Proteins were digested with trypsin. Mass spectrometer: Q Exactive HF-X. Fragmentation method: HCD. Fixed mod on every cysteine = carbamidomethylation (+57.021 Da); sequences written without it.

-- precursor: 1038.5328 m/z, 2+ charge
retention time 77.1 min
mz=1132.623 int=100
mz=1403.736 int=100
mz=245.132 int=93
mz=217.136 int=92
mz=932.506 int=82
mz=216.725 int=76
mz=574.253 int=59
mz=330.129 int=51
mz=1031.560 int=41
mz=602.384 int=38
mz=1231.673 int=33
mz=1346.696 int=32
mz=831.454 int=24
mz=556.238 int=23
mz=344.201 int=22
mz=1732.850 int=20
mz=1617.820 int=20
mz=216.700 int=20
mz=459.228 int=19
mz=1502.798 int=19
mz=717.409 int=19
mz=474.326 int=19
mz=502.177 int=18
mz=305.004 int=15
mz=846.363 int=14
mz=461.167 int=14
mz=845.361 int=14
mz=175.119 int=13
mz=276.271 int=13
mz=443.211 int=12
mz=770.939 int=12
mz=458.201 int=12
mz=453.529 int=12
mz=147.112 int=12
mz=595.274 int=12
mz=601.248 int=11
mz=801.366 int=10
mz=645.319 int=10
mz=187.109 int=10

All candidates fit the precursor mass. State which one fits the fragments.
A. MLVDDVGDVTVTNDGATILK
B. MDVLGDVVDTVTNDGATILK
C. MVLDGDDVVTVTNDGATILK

It is A, MLVDDVGDVTVTNDGATILK. Matched b and y ions: 19 for A, 11 for B and 14 for C.

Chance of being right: 0.99
Explained peaks: y1 at 147.11, a2 at 217.14, b2 at 245.13, int. VDD at 330.13, b3 at 344.20, int. LVDD at 443.21, b4 at 459.23, y4 at 474.33, b5-H2O at 556.24, b5 at 574.25, y6 at 602.38, y7 at 717.41, y8 at 831.45, b8 at 845.36, b8 isotope at 846.36, y9 at 932.51, y10 at 1031.56, y11 at 1132.62, y12 at 1231.67, y13 at 1346.70, y14 at 1403.74, y15 at 1502.80, y16 at 1617.82, y17 at 1732.85